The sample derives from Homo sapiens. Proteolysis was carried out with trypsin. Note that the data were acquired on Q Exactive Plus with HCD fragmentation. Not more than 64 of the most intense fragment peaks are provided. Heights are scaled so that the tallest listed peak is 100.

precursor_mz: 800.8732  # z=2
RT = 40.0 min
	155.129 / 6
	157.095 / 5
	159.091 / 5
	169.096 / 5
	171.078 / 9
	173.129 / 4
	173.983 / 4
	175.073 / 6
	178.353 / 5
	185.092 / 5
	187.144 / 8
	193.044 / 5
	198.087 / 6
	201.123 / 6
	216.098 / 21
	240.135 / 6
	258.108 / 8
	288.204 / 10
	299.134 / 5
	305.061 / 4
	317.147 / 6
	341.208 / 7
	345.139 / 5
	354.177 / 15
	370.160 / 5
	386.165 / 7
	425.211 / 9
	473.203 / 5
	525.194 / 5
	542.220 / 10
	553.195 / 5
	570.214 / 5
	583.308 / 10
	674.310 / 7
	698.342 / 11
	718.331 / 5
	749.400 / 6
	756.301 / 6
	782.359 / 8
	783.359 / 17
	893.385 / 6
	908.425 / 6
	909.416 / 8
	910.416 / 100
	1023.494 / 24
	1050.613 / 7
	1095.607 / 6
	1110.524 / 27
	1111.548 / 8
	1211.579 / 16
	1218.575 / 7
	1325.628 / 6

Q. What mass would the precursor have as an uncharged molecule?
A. It is 1599.732 Da, since (m/z − 1.00728) × 2 gives that value.

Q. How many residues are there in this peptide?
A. Peptide length = 15 residues.

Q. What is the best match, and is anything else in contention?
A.
* SSTNTSLPDDNGAWK(+8)	99%

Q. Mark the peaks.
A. 155.129 = y1; 341.208 = y2; 583.308 = y5; 698.342 = y6; 910.416 = y8; 1023.494 = y9; 1110.524 = y10; 1211.579 = y11; 1325.628 = y12; 175.073 = b2; 893.385 = y8-NH3; 258.108 = b3-H2O; 473.203 = b5-H2O; 674.310 = b7-NH3; 173.129 = SL-CO internal; 198.087 = TN-H2O internal; 201.123 = SL internal; 216.098 = TN internal; 299.134 = TNT-H2O internal; 317.147 = TNT internal; 570.214 = PDDNGA internal; 159.091 = immonium W